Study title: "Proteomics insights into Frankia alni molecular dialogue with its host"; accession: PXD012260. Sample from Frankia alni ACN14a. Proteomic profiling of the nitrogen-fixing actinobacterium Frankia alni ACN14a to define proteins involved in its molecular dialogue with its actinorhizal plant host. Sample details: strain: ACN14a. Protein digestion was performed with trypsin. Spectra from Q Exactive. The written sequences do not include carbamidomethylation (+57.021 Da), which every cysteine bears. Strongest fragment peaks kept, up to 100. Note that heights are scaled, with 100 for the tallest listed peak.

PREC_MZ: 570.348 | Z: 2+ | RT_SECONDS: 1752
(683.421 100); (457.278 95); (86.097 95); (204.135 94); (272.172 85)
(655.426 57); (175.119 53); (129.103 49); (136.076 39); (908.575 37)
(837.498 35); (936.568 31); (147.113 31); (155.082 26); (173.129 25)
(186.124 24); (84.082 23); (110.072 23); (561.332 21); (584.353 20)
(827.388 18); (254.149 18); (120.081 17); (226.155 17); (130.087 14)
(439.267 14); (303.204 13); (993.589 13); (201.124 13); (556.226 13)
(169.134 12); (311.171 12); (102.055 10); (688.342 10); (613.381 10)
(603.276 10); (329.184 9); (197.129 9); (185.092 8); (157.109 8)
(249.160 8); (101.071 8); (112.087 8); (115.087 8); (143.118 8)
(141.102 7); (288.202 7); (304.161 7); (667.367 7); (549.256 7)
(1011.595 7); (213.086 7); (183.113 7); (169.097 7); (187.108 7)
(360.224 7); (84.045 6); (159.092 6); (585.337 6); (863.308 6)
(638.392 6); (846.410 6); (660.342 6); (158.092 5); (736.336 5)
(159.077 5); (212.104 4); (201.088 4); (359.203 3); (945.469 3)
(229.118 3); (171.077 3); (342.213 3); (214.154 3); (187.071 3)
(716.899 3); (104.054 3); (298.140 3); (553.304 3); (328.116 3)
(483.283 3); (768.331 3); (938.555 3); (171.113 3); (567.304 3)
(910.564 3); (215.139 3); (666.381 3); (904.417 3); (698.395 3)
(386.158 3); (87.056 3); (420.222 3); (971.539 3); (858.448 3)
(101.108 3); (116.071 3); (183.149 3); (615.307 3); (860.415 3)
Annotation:
y1+	147.113
y2+	204.135
y3+	303.204
y4+	360.224
y5+	457.278
b6+	584.353
b7+	683.421
b7++	342.213
b9+	837.498
b10+	936.568
b11+	993.589
y1-H2O+	129.103
y1-NH3+	130.087
y2-H2O+	186.124
y2-NH3+	187.108
a7+	655.426
a10+	908.575
GVP internal	254.149
GVPG internal	311.171
GITG internal	329.184
immonium K-NH3	84.082
immonium L/I	86.097
immonium K	101.108
immonium R-NH3	112.087
Best candidate: RVGITGVPGVGK [99%]
Modified residues: none
Elemental formula: C50H90N16O14
Explained intensity: 54%
Observed mass: 1138.681 Da
Order not fixed by the main ion series: R1-G6